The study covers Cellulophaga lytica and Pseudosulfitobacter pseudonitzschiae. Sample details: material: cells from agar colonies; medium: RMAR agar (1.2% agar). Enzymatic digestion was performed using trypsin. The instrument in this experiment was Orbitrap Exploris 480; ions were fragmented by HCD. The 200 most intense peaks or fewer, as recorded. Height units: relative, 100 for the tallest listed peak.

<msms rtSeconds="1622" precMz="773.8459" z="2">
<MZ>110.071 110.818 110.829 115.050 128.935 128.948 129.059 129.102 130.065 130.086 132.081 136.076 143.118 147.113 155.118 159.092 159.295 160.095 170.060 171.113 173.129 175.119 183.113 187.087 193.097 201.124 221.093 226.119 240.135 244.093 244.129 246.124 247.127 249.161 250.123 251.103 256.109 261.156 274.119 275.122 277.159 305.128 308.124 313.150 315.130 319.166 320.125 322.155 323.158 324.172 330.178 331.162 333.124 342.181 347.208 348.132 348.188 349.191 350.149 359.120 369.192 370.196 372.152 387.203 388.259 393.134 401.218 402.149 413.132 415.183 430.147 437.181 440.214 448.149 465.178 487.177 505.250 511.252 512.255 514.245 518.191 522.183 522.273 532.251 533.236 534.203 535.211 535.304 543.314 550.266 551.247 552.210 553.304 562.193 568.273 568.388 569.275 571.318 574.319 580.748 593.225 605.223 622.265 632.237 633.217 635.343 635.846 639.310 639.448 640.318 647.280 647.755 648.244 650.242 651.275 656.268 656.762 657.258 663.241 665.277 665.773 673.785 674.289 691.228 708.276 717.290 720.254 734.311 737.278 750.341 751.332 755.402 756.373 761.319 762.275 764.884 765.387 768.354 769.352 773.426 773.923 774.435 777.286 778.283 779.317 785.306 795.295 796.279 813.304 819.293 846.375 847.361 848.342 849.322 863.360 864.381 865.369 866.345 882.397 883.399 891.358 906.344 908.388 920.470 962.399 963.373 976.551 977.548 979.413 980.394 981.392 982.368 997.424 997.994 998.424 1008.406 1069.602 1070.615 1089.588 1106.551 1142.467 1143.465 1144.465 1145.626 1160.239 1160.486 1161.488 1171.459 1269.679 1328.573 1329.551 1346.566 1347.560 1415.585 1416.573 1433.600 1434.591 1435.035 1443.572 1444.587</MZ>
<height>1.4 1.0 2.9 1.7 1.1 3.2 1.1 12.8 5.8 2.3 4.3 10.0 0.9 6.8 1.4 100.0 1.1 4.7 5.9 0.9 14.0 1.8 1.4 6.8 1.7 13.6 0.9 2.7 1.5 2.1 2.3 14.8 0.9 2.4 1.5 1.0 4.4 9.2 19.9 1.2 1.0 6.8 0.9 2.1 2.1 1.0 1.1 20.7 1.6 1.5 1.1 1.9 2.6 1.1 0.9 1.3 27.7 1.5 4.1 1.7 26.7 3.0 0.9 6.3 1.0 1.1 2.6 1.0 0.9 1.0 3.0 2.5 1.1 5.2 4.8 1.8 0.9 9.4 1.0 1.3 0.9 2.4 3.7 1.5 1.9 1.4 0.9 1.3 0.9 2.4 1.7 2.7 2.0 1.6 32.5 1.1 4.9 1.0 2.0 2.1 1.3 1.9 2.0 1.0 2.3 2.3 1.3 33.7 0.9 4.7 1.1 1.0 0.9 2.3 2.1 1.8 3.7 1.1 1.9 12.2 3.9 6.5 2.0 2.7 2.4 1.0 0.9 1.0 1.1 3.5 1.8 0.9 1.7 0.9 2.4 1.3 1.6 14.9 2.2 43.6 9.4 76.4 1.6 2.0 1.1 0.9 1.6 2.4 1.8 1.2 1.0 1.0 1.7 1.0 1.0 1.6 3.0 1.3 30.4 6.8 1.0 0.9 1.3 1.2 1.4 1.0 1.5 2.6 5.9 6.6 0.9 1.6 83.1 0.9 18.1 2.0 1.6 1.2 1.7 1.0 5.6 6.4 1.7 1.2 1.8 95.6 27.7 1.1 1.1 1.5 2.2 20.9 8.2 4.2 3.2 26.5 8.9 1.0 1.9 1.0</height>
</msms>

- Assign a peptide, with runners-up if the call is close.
  ISWYDNEAGYSNK
Conf.: 0.99

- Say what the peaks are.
  m/z 129.10: y1-H2O
m/z 130.09: y1-NH3
m/z 136.08: imm(Y)
m/z 147.11: y1
m/z 159.09: imm(W)
m/z 160.10: imm(W) isotope
m/z 173.13: a2
m/z 183.11: b2-H2O
m/z 193.10: int GY-CO
m/z 201.12: b2
m/z 221.09: int GY
m/z 244.09: int NE
m/z 244.13: y2-NH3
m/z 246.12: int SW-CO
m/z 247.13: int SW-CO isotope
m/z 251.10: int YS
m/z 256.11: int SW-H2O
m/z 261.16: y2
m/z 274.12: int SW
m/z 275.12: int SW isotope
m/z 308.12: int GYS
m/z 315.13: int NEA
m/z 322.16: int WY-CO
m/z 323.16: int WY-CO isotope
m/z 330.18: y3-H2O
m/z 331.16: y3-NH3
m/z 348.19: y3
m/z 349.19: y3 isotope
m/z 350.15: int WY
m/z 359.12: int DNE
m/z 369.19: b3-H2O
m/z 370.20: b3-H2O isotope
m/z 372.15: int NEAG
m/z 387.20: b3
m/z 437.18: int SWY
m/z 465.18: int WYD
m/z 511.25: y4
m/z 512.26: y4 isotope
m/z 522.18: int YDNE
m/z 522.27: a4
m/z 532.25: b4-H2O
m/z 550.27: b4
m/z 551.25: y5-NH3
m/z 552.21: int SWYD
m/z 568.27: y5
m/z 569.28: y5 isotope
m/z 580.75: y10 2+
m/z 639.31: y6
m/z 640.32: y6 isotope
m/z 647.28: b5-H2O
m/z 665.28: y11-NH3 2+
m/z 665.77: y11-NH3 2+ isotope
m/z 673.79: y11 2+
m/z 674.29: y11 2+ isotope
m/z 750.34: y7-H2O
m/z 751.33: y7-NH3
m/z 761.32: b6-H2O
m/z 768.35: y7
m/z 769.35: y7 isotope
m/z 864.38: y8-H2O
m/z 865.37: y8-NH3
m/z 882.40: y8
m/z 883.40: y8 isotope
m/z 891.36: b7-NH3
m/z 962.40: b8-NH3
m/z 979.41: b8
m/z 980.39: y9-NH3
m/z 981.39: y9-NH3 isotope
m/z 997.42: y9
m/z 998.42: y9 isotope
m/z 1142.47: y10-H2O
m/z 1143.47: y10-NH3
m/z 1144.47: y10-NH3 isotope
m/z 1160.49: y10
m/z 1161.49: y10 isotope
m/z 1329.55: y11-NH3
m/z 1346.57: y11
m/z 1347.56: y11 isotope
m/z 1415.59: y12-H2O
m/z 1433.60: y12